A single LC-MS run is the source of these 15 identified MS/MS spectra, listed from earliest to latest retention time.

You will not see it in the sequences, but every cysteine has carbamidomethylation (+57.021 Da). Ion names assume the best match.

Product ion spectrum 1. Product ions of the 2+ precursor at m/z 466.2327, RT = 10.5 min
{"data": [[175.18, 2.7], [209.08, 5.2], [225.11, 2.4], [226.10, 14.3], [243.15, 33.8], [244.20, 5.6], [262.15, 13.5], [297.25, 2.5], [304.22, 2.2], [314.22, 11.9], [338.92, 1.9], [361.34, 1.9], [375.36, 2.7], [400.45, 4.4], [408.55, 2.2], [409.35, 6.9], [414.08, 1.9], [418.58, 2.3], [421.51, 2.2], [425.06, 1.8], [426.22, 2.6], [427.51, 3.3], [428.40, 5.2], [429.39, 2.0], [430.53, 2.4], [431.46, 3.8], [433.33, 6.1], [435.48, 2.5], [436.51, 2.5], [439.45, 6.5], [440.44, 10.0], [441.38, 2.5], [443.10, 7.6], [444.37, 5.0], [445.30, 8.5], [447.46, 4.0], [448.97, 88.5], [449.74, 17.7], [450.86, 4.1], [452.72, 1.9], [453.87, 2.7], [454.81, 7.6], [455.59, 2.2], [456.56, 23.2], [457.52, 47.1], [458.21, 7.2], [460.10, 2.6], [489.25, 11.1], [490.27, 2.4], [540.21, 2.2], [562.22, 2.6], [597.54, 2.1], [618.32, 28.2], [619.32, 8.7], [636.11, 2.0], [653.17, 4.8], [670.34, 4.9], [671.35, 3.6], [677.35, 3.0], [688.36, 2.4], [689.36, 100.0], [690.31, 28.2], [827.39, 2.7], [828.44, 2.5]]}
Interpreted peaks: 175.18: y1, 262.15: y2, 375.36: y3, 489.25: y4, 618.32: y5, 689.36: y6, 243.15: b2, 314.22: b3, 443.10: b4, 670.34: b6, 225.11: b2-H2O, 226.10: b2-NH3, 426.22: b4-NH3, 540.21: b5-NH3, 457.52: prec-H2O 2+, 490.27: y4 13C, 619.32: y5 13C, 690.31: y6 13C
Leading candidate: NQAENISR
P(correct): 99%
Modified residues: none
Formula: C36H62N14O15
Calculated mass: 930.4519 Da

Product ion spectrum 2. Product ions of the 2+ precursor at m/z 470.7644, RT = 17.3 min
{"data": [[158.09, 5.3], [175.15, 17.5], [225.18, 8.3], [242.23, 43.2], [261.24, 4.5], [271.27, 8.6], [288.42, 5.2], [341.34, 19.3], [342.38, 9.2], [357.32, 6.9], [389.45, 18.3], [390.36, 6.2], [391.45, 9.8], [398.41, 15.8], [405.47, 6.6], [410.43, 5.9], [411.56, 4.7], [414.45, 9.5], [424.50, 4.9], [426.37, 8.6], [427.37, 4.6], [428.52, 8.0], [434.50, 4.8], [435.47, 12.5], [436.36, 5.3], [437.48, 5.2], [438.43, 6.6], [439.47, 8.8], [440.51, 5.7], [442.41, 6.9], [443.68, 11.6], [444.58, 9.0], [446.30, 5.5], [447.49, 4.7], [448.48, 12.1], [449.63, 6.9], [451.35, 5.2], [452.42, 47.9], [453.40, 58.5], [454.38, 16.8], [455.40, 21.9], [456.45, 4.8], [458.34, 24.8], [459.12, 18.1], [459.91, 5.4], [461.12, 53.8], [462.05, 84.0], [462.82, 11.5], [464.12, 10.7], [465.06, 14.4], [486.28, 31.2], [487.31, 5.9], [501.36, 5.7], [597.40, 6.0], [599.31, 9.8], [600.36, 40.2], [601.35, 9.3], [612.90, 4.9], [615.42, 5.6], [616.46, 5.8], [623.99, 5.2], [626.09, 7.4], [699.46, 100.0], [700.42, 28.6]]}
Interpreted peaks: 261.24: y2, 389.45: y3, 486.28: y4, 600.36: y5, 699.46: y6, 414.45: y7 2+, 242.23: b2, 341.34: b3, 455.40: b4, 225.18: b2-NH3, 438.43: b4-NH3, 462.05: prec-H2O 2+, 390.36: y3 13C, 456.45: b4 13C, 487.31: y4 13C, 601.35: y5 13C, 700.42: y6 13C
Leading candidate: LQVNPQNK
P(correct): 99%
Modified residues: none
Formula: C40H69N13O13
Calculated mass: 939.5138 Da

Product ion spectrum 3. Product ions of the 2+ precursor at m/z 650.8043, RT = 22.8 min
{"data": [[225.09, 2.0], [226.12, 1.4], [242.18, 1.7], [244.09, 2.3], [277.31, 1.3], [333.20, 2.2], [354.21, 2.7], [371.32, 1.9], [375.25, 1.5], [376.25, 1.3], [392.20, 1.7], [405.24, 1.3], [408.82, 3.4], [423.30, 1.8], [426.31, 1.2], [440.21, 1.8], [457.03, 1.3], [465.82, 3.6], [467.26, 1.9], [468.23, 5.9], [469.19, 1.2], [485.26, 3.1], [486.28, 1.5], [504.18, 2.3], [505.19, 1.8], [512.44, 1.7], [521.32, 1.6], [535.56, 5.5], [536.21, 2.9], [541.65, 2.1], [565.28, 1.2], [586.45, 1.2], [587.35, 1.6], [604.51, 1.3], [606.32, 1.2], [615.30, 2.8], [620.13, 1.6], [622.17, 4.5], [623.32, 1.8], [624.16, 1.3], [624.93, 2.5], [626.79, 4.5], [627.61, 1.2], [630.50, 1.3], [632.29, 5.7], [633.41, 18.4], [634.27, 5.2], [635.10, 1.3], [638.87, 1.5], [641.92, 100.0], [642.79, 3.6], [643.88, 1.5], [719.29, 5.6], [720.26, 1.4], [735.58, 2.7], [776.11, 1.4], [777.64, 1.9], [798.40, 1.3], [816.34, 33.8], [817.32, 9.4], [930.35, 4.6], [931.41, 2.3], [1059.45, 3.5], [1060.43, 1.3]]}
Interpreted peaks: 333.20: y3, 622.17: y6, 719.29: y7, 816.34: y8, 408.82: y8 2+, 930.35: y9, 465.82: y9 2+, 1059.45: y10, 485.26: b4, 354.21: b3-NH3, 468.23: b4-NH3, 641.92: prec-H2O 2+, 469.19: b4-NH3 13C, 623.32: y6 13C, 720.26: y7 13C, 817.32: y8 13C, 931.41: y9 13C, 1060.43: y10 13C
Leading candidate: QLENPPSSDGEK
P(correct): 99%
Modified residues: none
Formula: C53H85N15O23
Calculated mass: 1299.5943 Da
Taxon: Magallana gigas

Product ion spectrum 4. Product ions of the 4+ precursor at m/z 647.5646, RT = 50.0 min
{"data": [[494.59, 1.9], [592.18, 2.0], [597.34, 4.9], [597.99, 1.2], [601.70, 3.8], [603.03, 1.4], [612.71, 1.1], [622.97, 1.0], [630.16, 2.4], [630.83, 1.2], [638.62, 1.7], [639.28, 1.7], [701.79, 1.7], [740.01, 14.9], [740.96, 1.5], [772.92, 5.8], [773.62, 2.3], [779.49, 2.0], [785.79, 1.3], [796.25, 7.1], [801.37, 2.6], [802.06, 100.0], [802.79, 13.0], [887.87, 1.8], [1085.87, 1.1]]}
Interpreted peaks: 592.18: y16 3+, 740.01: y20 3+, 772.92: y21 3+, 802.06: y22 3+
Leading candidate: AISVDDNVPETESKDQKPVADDSK
P(correct): 90%
Modified residues: none
Formula: C107H175N29O45
Calculated mass: 2586.2297 Da

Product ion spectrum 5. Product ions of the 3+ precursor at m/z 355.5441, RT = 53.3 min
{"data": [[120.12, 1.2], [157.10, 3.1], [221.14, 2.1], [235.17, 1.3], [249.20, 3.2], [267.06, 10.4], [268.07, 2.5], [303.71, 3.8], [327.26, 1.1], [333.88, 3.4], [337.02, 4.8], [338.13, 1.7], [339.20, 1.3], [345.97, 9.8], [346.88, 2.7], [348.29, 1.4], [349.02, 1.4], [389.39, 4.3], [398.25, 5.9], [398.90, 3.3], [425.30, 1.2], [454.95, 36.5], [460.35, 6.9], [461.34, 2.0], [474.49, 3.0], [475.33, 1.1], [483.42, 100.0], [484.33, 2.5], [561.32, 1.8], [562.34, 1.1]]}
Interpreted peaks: 333.88: y5 2+, 398.25: y6 2+, 454.95: y7 2+, 483.42: y8 2+
Leading candidate: VGIELQHIR
P(correct): 99%
Modified residues: none
Formula: C47H81N15O13
Calculated mass: 1063.6138 Da
Taxon: Magallana gigas

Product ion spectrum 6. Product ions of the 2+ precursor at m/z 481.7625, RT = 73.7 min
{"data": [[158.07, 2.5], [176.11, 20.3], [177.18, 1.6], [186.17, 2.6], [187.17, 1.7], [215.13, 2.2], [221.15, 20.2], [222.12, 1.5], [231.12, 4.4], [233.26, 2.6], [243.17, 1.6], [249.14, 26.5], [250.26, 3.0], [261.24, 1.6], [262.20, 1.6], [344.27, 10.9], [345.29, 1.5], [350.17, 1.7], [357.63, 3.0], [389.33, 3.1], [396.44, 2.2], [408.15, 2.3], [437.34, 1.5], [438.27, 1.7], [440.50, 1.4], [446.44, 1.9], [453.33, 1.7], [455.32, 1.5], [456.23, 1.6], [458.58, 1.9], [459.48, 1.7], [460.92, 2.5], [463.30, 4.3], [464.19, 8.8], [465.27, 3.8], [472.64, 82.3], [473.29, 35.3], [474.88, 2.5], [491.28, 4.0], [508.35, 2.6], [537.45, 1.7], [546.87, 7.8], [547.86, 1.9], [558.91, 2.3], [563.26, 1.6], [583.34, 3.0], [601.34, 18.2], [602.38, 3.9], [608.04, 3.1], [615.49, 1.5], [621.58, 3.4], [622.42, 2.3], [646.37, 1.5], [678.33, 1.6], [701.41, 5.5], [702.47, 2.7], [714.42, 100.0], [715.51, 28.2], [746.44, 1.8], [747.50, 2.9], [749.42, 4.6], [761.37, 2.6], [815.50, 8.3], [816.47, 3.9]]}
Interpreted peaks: 601.34: y5, 714.42: y6, 815.50: y7, 249.14: b2, 491.28: b4, 701.41: b6, 816.47: b7, 583.34: y5-H2O, 231.12: b2-H2O, 344.27: b3-H2O, 221.15: a2, 463.30: a4, 472.64: prec-H2O 2+, 602.38: y5 13C, 702.47: b6 13C, 715.51: y6 13C
Leading candidate: FTLEPIDK
P(correct): 99%
Modified residues: none
Formula: C45H71N9O14
Calculated mass: 961.5120 Da
Taxon: Magallana gigas

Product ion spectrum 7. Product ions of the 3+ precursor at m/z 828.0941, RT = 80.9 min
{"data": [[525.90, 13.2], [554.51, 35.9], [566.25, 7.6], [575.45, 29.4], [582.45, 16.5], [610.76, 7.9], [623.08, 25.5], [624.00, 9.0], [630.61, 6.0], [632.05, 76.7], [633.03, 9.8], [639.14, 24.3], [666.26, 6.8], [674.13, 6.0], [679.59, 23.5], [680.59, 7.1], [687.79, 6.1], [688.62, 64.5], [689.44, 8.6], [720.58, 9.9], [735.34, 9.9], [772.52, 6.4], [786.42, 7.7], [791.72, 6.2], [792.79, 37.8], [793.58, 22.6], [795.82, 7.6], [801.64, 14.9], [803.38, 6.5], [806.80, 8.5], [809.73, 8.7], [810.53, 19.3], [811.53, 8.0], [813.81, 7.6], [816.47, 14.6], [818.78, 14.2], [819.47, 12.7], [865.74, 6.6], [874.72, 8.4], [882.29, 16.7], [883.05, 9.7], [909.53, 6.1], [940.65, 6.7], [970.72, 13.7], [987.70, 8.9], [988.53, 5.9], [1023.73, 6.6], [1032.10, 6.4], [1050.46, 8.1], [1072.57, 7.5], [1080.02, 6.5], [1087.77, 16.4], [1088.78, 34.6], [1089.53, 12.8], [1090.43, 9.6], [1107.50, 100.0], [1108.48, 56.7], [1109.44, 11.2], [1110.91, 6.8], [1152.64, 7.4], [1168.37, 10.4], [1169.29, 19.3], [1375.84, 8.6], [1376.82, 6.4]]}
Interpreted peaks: 735.34: y6, 1107.50: y10, 554.51: y10 2+, 610.76: y11 2+, 1050.46: b12, 525.90: b12 2+, 575.45: b13 2+, 632.05: b14 2+, 1375.84: b15, 688.62: b15 2+, 874.72: b19 2+, 1032.10: b22 2+, 1088.78: b23 2+, 623.08: b14-H2O 2+, 679.59: b15-H2O 2+, 1108.48: y10 13C, 1376.82: b15 13C
Leading candidate: SLGGHTGGVNAVVLIPTSSSNNICK
P(correct): 90%
Modified residues: only the fixed ones
Formula: C104H176N32O36S
Calculated mass: 2481.2646 Da

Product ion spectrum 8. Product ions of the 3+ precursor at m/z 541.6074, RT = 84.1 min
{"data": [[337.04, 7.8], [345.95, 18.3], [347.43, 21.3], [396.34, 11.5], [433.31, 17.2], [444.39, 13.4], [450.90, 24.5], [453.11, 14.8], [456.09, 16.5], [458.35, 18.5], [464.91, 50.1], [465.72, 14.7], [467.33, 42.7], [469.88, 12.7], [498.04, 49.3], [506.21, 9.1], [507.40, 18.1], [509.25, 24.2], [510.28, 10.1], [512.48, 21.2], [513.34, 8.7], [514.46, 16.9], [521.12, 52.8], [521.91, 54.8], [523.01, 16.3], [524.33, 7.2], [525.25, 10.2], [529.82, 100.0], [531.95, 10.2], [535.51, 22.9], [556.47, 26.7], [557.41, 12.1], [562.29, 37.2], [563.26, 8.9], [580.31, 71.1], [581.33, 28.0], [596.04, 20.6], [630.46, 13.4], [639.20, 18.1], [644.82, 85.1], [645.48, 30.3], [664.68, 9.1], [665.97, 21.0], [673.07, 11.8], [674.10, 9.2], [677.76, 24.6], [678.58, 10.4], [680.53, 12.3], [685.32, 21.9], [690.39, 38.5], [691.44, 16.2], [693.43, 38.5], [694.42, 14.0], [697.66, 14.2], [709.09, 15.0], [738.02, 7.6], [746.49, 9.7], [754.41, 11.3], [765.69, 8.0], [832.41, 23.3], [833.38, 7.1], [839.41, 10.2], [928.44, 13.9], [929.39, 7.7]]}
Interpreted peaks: 433.31: y4, 562.29: y5, 690.39: y6, 396.34: y7 2+, 469.88: y8 2+, 685.32: b6, 832.41: b7, 467.33: b8 2+, 596.04: b10 2+, 563.26: y5 13C, 691.44: y6 13C, 833.38: b7 13C
Leading candidate: LPM[+15.9949]VVEFTQESAQK
P(correct): 90%
Modified residues: oxidation on M3
Formula: C71H115N17O24S
Calculated mass: 1621.8022 Da

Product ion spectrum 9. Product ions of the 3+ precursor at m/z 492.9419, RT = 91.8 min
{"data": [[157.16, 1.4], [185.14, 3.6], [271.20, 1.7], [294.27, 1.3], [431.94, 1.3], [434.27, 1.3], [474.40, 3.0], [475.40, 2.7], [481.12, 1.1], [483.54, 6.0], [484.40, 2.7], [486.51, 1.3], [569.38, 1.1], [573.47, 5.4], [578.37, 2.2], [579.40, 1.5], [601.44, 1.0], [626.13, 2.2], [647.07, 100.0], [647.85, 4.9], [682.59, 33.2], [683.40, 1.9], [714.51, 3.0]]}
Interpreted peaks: 573.47: y10 2+, 647.07: y11 2+, 682.59: y12 2+, 185.14: b2
Leading candidate: IAFYDGLKPLPDK
P(correct): 90%
Modified residues: none
Formula: C71H109N15O19
Calculated mass: 1475.8024 Da
Taxon: Magallana gigas

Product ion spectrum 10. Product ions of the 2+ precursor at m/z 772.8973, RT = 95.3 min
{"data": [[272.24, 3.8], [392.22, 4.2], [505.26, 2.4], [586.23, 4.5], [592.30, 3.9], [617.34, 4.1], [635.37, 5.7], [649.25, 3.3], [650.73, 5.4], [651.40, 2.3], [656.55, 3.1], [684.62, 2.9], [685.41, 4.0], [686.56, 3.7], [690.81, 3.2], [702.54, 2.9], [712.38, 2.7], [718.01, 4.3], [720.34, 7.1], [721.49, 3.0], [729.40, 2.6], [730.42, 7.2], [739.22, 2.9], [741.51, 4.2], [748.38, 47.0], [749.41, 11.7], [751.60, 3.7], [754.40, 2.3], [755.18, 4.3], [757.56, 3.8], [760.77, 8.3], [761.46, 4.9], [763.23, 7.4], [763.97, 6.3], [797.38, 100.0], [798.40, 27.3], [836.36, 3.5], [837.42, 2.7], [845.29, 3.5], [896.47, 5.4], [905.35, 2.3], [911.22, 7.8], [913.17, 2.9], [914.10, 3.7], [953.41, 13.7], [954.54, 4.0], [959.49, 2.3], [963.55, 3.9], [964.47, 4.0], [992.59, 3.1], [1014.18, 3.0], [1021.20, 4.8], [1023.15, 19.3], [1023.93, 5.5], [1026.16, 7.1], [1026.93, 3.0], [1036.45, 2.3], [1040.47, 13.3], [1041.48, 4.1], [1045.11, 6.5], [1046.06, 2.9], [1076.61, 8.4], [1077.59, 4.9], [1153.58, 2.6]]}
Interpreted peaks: 586.23: y5, 797.38: y7, 896.47: y8, 953.41: y9, 1040.47: y10, 392.22: b3, 505.26: b4, 592.30: b5, 649.25: b6, 748.38: b7, 959.49: b9, 730.42: b7-H2O, 720.34: a7, 749.41: b7 13C, 798.40: y7 13C, 954.54: y9 13C, 1041.48: y10 13C
Leading candidate: MIFISGVPNPNAER
P(correct): 99%
Modified residues: none
Formula: C68H109N19O20S
Calculated mass: 1543.7817 Da

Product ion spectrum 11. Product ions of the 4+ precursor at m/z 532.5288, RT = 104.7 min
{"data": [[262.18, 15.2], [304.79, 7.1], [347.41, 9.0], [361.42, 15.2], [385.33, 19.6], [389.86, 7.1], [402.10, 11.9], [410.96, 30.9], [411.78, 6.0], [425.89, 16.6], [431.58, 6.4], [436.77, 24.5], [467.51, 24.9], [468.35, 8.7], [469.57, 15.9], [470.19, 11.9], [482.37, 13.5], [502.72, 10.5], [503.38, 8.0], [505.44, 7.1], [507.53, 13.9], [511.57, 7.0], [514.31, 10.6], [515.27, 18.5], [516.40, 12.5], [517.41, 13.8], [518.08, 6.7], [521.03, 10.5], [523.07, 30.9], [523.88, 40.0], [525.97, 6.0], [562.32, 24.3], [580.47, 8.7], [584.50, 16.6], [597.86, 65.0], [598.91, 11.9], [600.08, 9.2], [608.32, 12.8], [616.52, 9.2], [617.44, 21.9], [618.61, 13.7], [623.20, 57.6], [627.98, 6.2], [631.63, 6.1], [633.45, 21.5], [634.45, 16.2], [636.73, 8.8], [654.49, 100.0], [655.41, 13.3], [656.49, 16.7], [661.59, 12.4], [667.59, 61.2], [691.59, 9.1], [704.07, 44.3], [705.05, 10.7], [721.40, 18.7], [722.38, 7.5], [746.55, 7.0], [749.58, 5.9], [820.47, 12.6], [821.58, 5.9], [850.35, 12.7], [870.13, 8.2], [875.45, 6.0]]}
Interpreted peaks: 505.44: y8 2+, 562.32: y9 2+, 597.86: y10 2+, 654.49: y11 2+, 704.07: y12 2+, 608.32: b6, 304.79: b6 2+, 721.40: b7, 361.42: b7 2+, 820.47: b8, 410.96: b8 2+, 467.51: b9 2+, 502.72: b10 2+, 633.45: b12 2+, 722.38: b7 13C, 821.58: b8 13C
Leading candidate: THQGLALVIANFTEGEDRR
P(correct): 90%
Modified residues: none
Formula: C91H147N29O30
Calculated mass: 2126.0869 Da

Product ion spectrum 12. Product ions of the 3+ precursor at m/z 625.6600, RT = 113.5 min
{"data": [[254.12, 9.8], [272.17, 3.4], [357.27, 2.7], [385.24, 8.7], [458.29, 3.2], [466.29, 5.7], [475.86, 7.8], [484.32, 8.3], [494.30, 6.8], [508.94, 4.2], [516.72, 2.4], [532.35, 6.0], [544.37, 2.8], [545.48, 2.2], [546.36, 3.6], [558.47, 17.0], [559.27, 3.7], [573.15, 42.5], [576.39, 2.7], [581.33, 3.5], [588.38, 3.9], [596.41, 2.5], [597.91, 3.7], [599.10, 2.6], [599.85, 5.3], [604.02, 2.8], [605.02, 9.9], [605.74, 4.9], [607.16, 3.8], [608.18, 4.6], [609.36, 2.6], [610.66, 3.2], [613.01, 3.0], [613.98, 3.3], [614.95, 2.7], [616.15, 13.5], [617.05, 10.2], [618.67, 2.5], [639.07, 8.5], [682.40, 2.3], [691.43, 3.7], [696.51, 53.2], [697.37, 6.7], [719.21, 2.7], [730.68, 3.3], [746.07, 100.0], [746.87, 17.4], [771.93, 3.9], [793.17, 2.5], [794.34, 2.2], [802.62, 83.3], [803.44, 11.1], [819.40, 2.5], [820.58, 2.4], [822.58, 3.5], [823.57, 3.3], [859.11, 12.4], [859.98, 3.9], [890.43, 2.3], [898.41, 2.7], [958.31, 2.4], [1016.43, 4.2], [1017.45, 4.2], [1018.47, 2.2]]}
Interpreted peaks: 494.30: y4, 475.86: y8 2+, 532.35: y9 2+, 639.07: y11 2+, 696.51: y12 2+, 746.07: y13 2+, 802.62: y14 2+, 859.11: y15 2+, 573.15: y15 3+, 272.17: b3, 385.24: b4, 484.32: b5, 691.43: b13 2+, 254.12: b3-H2O, 466.29: b5-H2O
Leading candidate: GTILVDNVLFHGDPYSK
P(correct): 99%
Modified residues: none
Formula: C86H131N21O26
Calculated mass: 1873.9574 Da

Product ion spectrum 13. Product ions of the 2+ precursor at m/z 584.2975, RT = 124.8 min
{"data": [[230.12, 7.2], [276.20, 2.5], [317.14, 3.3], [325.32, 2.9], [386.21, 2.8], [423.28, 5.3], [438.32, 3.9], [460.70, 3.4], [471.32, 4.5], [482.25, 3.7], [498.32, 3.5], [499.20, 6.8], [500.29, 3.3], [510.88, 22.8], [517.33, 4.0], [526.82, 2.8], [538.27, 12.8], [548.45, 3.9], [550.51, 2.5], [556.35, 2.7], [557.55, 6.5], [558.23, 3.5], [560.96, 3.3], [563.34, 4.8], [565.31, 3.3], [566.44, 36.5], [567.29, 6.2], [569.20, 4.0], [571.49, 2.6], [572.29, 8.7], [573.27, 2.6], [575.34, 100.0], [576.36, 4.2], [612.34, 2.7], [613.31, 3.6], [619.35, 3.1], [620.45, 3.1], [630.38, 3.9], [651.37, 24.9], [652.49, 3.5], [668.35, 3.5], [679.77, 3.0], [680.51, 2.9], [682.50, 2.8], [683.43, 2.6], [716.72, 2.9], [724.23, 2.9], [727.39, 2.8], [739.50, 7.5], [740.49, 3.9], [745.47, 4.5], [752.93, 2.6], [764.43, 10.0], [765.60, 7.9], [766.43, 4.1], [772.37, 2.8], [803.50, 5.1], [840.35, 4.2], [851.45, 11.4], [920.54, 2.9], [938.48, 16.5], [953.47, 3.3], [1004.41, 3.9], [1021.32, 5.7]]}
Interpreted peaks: 423.28: y3, 538.27: y4, 651.37: y5, 764.43: y6, 851.45: y7, 938.48: y8, 230.12: b2, 317.14: b3, 517.33: b5, 630.38: b6, 745.47: b7, 920.54: y8-H2O, 386.21: b4-H2O, 499.20: b5-H2O, 612.34: b6-H2O, 613.31: b6-NH3, 727.39: b7-H2O, 1004.41: b9-NH3, 575.34: prec-H2O 2+, 652.49: y5 13C
Leading candidate: DNSSLLDYLK
P(correct): 99%
Modified residues: none
Formula: C51H82N12O19
Calculated mass: 1166.5819 Da

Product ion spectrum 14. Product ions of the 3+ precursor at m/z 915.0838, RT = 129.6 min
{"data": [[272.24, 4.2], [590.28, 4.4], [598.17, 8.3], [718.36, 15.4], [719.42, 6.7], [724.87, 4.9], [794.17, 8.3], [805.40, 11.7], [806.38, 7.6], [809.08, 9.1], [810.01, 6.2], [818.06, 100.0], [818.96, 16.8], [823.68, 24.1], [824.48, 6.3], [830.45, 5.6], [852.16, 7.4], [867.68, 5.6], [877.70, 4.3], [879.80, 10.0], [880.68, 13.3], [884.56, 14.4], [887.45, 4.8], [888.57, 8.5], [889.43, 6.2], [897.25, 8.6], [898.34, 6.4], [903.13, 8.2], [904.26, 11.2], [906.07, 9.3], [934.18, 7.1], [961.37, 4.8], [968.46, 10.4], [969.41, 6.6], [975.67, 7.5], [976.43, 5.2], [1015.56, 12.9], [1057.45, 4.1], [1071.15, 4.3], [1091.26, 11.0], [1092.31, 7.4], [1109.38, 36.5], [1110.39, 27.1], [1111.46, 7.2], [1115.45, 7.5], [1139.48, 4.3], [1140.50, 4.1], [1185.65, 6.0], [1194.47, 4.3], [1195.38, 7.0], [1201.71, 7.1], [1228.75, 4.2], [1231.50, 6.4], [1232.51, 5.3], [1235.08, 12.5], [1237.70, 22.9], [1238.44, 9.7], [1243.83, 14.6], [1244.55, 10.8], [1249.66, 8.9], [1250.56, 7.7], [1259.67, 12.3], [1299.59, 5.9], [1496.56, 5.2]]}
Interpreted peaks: 590.28: y5, 718.36: y7, 805.40: y8, 968.46: y9, 1115.45: y10, 818.06: y15 2+, 867.68: y16 2+, 975.67: y18 2+, 1195.38: y21 2+, 1243.83: y22 2+, 794.17: b7, 1109.38: b10, 888.57: b16 2+, 1249.66: b23 2+, 809.08: y15-H2O 2+, 719.42: y7 13C, 806.38: y8 13C, 969.41: y9 13C, 1110.39: b10 13C
Leading candidate: DAAPEFYDTVPTTGYFYSGANTEVK
P(correct): 90%
Modified residues: none
Formula: C125H175N27O43
Calculated mass: 2742.2337 Da

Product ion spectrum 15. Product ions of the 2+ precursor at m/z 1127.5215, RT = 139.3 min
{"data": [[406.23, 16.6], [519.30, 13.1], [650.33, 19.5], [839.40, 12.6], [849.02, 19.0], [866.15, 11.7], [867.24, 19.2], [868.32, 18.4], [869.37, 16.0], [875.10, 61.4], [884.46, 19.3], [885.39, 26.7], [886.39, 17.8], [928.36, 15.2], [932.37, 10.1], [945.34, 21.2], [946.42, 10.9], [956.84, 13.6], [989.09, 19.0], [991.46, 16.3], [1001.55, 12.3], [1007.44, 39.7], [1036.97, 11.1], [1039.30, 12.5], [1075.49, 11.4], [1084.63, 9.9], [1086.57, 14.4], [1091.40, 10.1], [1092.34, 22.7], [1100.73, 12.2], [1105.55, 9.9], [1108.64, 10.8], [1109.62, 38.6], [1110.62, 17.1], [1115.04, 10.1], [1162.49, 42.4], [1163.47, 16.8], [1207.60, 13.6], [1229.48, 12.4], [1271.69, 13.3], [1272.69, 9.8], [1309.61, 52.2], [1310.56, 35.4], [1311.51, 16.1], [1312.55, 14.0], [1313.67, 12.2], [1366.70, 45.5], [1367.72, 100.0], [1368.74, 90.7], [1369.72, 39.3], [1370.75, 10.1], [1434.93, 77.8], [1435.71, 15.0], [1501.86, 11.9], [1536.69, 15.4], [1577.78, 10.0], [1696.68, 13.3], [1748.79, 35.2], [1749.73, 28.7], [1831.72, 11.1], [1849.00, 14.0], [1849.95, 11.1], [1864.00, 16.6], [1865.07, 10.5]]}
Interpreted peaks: 406.23: y4, 519.30: y5, 650.33: y6, 991.46: y9, 1105.55: y10, 1162.49: y11, 1309.61: y12, 1536.69: y14, 1748.79: y16, 875.10: y16 2+, 932.37: y17 2+, 989.09: y18 2+, 945.34: b8, 1092.34: b9, 928.36: b8-NH3, 1075.49: b9-NH3, 1831.72: b16-NH3, 946.42: b8 13C, 1163.47: y11 13C, 1310.56: y12 13C, 1749.73: y16 13C
Leading candidate: NYIDPDNIFGNNNLMIGDSK
P(correct): 99%
Modified residues: none
Formula: C97H148N26O34S
Calculated mass: 2253.0372 Da

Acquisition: Species of origin: Magallana gigas. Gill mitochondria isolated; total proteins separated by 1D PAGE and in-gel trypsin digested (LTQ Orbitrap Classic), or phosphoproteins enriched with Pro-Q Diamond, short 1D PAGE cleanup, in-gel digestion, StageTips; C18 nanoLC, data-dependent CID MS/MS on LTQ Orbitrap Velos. Recorded for this sample: material: gill mitochondria; extract: phosphoprotein-enriched mitochondrial proteins. Proteolysis was carried out with trypsin. Fragmentation was carried out by CID. The fragment scans are low resolution (about ±0.5 m/z).